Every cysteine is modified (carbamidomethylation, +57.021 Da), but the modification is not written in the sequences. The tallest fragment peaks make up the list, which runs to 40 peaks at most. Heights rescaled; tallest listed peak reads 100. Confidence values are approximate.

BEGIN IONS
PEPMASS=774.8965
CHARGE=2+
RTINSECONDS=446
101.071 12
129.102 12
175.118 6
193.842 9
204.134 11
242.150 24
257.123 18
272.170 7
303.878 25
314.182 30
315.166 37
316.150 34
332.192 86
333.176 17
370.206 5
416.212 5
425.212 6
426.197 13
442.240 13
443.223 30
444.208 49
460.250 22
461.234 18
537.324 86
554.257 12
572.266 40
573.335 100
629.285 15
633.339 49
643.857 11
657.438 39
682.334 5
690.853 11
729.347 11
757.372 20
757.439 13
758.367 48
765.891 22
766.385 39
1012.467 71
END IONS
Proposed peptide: APDNRETLDHKPR, 0.99
Mods: none
Elemental formula: C64H105N23O22
Theoretical neutral mass: 1547.7805 Da
Intensity explained: 27%
Protein: Dolichyl-diphosphooligosaccharide--protein glycosyltransferase subunit STT3B (STT3B, Q8TCJ2)
Position in protein: 774-786
Residues the ladder does not order: A1-P2, N4-D9, H10-K11
Ion assignments:
mz,ion
175.118,y1
272.170,y2
537.324,y4
633.339,y10^2
690.853,y11^2
1012.467,b9
682.334,y11-NH3^2
765.891,prec-H2O^2
766.385,prec-NH3^2

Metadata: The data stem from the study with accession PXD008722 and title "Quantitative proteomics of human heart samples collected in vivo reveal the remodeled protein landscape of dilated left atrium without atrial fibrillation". The origin of the sample is Homo sapiens. Experimental condition: material: right atrium biopsy; clinical group: mitral valve regurgitation; fraction: 9. Cleaved with trypsin. Tandem mass spectra were obtained on Q Exactive by means of HCD fragmentation.